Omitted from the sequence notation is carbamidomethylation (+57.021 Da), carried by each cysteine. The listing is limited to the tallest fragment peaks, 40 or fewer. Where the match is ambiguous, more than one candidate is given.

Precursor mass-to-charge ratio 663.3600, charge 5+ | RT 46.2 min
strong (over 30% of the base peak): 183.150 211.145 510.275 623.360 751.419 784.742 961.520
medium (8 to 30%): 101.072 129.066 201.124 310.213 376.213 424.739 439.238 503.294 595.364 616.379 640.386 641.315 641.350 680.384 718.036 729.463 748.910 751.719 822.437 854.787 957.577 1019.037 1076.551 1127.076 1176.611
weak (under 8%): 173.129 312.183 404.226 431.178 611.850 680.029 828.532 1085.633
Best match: PPMIALQPLVTDDPTQVHHHQEVILVQTR
P(correct): 0.99
Modifications: none | Explained intensity: 90% | Protein: Transcriptional repressor protein YY1 (YY1, P25490) | Protein positions: 81-109 | Neutral mass: 3311.764 Da | Order taken from the database: P1-I4, P14-V17, Q27-R29
Fragment ions: y3 (404.23), y4 (503.29), y5 (616.38), y6 (729.46), y7 (828.53), y8 (957.58), y9 (1085.63), y10++ (611.85), y11++ (680.38), y12++ (748.91), y16++ (961.52), y16+++ (641.35), y17++ (1019.04), y18++ (1076.55), y18+++ (718.04), y19++ (1127.08), y19+++ (751.72), y20++ (1176.61), y20+++ (784.74), y21+++ (822.44), y22+++ (854.79), b4 (439.24), b5 (510.28), b6 (623.36), b7 (751.42), a6 (595.36), internal-VT-CO (173.13), internal-PL-CO (183.15), internal-VT (201.12), internal-PL (211.15), internal-PLV (310.21), internal-VTDD (431.18), internal-PLVTDD (641.32), imm Q (101.07)

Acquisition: Species sampled: Homo sapiens. Conditions of this sample: strain: U2OS; material: cells; extract: SUMO-modified peptides enriched; method: Q Exactive HF, fractionated; fraction: fraction 5. Fragmentation was done with HCD.